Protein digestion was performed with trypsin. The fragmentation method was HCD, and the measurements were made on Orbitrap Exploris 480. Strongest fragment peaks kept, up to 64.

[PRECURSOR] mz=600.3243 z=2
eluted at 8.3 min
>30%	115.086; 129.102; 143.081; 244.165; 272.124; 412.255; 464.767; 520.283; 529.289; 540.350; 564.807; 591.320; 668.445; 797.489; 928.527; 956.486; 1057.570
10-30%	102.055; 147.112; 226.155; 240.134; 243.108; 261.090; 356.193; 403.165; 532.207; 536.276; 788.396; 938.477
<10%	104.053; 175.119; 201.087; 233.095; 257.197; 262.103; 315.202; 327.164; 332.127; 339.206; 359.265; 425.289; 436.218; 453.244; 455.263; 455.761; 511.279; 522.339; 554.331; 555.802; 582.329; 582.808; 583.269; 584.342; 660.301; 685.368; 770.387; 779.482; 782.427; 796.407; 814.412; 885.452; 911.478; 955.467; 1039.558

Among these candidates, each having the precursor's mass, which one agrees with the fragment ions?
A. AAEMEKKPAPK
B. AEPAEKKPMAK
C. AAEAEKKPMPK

AAEMEKKPAPK, option A. b and y ions matched: 20 for A, 3 for B and 10 for C.

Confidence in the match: 99%
Marked peaks:
immonium E: 102.055
immonium M: 104.053
a2: 115.086
y1-H2O: 129.102
b2: 143.081
y1: 147.112
internal AE: 201.087
y2-H2O: 226.155
internal EM-CO: 233.095
y2: 244.165
internal KK: 257.197
internal EM: 261.090
b3: 272.124
y3: 315.202
internal AEM: 332.127
b4: 403.165
y4: 412.255
internal KKPA: 425.289
y8-H2O 2+: 455.761
y8 2+: 464.767
y9-H2O 2+: 520.283
y9 2+: 529.289
b5: 532.207
y5: 540.350
y10-H2O 2+: 555.802
y10 2+: 564.807
p-H2O 2+: 591.320
b6: 660.301
y6: 668.445
b7-H2O: 770.387
y7-H2O: 779.482
b7: 788.396
y7: 797.489
b8: 885.452
y8: 928.527
b9-H2O: 938.477
b9: 956.486
y9-H2O: 1039.558
y9: 1057.570